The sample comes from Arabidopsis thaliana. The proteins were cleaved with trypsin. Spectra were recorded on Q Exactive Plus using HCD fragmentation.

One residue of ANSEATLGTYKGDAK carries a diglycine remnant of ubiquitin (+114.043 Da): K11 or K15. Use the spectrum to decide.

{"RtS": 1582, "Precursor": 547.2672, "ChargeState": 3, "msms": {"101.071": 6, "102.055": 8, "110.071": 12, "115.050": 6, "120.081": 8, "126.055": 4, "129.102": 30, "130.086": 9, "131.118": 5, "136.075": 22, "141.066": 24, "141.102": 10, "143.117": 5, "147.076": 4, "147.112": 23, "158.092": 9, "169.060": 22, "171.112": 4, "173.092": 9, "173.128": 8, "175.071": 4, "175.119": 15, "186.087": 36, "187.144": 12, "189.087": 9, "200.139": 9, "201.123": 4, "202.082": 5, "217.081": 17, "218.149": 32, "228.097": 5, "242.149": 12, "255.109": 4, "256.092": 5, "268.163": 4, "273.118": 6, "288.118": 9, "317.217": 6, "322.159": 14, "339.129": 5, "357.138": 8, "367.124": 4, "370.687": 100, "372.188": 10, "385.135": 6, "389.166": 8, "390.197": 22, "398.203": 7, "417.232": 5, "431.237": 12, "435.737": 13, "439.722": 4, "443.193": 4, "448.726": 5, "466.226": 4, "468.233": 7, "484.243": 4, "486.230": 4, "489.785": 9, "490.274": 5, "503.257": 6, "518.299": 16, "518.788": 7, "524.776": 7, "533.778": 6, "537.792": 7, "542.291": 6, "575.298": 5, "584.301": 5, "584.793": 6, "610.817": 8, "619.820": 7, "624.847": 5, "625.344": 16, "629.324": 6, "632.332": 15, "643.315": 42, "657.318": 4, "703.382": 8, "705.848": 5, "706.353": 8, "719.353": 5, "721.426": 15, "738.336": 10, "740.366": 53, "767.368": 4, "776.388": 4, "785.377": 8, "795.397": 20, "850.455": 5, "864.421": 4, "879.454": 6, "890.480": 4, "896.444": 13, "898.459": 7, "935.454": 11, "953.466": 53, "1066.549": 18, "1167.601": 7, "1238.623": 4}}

K11 carries the modification: ANSEATLGTYK(gg)GDAK. Supporting ion data: y1 at 147.112, y2 at 218.149 and y4 at 390.197. Fit: K11, not K15.

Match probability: 99%
Assigned peaks: {"y8": 953.47, "b2": 186.09, "y2": 218.15, "y1-H2O": 129.10, "y1": 147.11, "b2-NH3": 169.06, "Y immonium": 136.08, "y4": 390.20, "y6": 795.40, "y9": 1066.55, "y5": 632.33, "y7": 896.44, "y8-H2O": 935.45, "b14-H2O++": 738.34, "y4-H2O": 372.19, "int. SEA": 288.12, "y1-NH3": 130.09, "a2": 158.09, "y2-H2O": 200.14, "y11-H2O++": 610.82, "int. SEAT": 389.17, "E immonium": 102.06, "y11++": 619.82, "y9-H2O++": 524.78, "y10": 1167.60, "y8-H2O++": 468.23, "y6++": 398.20, "y9++": 533.78, "b4-NH3": 385.14, "b3": 273.12, "y10++": 584.30, "y10-H2O++": 575.30, "b3-NH3": 256.09, "y7++": 448.73, "y11": 1238.62, "b3-H2O": 255.11, "int. K(gg)GDA": 486.23, "y7-H2O++": 439.72, "y2-NH3": 201.12}